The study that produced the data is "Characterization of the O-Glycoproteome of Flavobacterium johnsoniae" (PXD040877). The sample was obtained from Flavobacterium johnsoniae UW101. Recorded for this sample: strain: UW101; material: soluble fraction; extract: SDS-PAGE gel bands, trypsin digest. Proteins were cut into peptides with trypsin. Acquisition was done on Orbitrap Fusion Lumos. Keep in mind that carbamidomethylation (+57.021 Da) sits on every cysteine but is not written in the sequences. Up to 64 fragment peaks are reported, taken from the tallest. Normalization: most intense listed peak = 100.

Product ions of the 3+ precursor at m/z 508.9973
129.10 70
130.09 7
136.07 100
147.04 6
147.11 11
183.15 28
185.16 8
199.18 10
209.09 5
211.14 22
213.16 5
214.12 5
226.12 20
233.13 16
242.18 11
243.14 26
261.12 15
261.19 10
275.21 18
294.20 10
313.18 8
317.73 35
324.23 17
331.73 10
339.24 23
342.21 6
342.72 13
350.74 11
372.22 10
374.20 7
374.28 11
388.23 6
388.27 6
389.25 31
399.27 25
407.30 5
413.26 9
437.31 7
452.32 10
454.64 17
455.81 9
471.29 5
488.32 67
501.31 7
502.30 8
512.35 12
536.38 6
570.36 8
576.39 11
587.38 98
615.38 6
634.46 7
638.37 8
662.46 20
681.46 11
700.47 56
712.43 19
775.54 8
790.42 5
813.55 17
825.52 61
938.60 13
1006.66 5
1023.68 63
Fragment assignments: 147.11 y(1), 275.21 y(2), 389.25 y(3), 488.32 y(4), 587.38 y(5), 294.20 y(5)^2, 700.47 y(6), 350.74 y(6)^2, 813.55 y(7), 1023.68 y(9), 512.35 y(9)^2, 576.39 y(10)^2, 681.46 y(12)^2, 454.64 y(12)^3, 261.12 b(2), 374.20 b(3), 502.30 b(4), 712.43 b(6), 825.52 b(7), 413.26 b(7)^2, 938.60 b(8), 129.10 y(1)-H2O, 130.09 y(1)-NH3, 372.22 y(3)-NH3, 471.29 y(4)-NH3, 570.36 y(5)-NH3, 1006.66 y(9)-NH3, 233.13 a(2), 183.15 internal-PL-CO, 185.16 internal-IV-CO, 211.14 internal-PL, 213.16 internal-IV, 214.12 internal-VN, 242.18 internal-LK, 243.14 internal-NK, 313.18 internal-VVN, 324.23 internal-PLL, 339.24 internal-PLK, 342.21 internal-VNK, 437.31 internal-PLLI, 452.32 internal-LKPL, 536.38 internal-PLLIV, 662.46 internal-PLKPLL, 136.07 Y immonium
Call: YPLKPLLIVVNKK
Estimated confidence: very high
Mass error: -6.7 ppm | Explained intensity: 82% | Cleavages seen: 11 of 12 | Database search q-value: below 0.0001 | Organism: Flavobacterium johnsoniae | Order taken from the database: P5-L6